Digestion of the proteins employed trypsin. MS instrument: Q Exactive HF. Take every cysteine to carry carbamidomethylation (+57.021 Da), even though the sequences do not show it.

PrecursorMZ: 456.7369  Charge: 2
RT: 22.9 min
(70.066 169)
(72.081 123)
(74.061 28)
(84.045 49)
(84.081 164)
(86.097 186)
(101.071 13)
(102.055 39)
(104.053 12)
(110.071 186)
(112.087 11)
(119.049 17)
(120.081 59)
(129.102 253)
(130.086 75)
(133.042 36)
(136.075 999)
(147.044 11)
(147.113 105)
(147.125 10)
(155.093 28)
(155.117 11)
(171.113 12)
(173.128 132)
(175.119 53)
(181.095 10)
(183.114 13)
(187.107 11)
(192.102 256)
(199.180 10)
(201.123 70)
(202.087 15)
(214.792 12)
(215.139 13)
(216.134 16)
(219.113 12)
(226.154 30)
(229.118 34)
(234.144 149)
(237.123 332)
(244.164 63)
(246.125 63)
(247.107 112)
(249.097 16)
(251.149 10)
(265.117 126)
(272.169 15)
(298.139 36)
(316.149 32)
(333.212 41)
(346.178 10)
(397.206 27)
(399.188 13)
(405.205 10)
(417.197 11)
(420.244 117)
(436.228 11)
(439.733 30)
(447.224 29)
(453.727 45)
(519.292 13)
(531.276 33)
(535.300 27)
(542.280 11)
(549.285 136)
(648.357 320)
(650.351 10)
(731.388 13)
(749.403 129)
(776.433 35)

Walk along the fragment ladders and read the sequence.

The 2+ precursor ion, m/z 456.7369, has neutral mass 911.459 Da.

y ladder from the C-terminus, baseline water + proton = 19.018:
y1 147.113: +128.095 = K
y2 234.144: +87.031 = S
y3 333.212: +99.068 = V
y4 420.244: +87.032 = S
y5 549.285: +129.041 = E
y6 648.357: +99.072 = V
y7 749.403: +101.046 = T
Mass difference, last y ion to MH+: 163.06 = Y

We match the spectrum to YTVESVSK, calculated mass 911.460 Da.

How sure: 0.99
Fragment assignments: 147.113 y1 | 234.144 y2 | 333.212 y3 | 420.244 y4 | 549.285 y5 | 648.357 y6 | 749.403 y7 | 265.117 b2 | 129.102 y1-H2O | 130.086 y1-NH3 | 216.134 y2-H2O | 531.276 y5-H2O | 731.388 y7-H2O | 247.107 b2-H2O | 346.178 b3-H2O | 237.123 a2 | 173.128 internal-TV-CO | 183.114 internal-TV-H2O | 187.107 internal-SV | 201.123 internal-TV | 229.118 internal-VE | 298.139 internal-VES-H2O | 316.149 internal-VES | 417.197 internal-TVES | 72.081 imm. V | 74.061 imm. T | 84.045 imm. E-H2O | 84.081 imm. K-NH3 | 102.055 imm. E | 136.075 imm. Y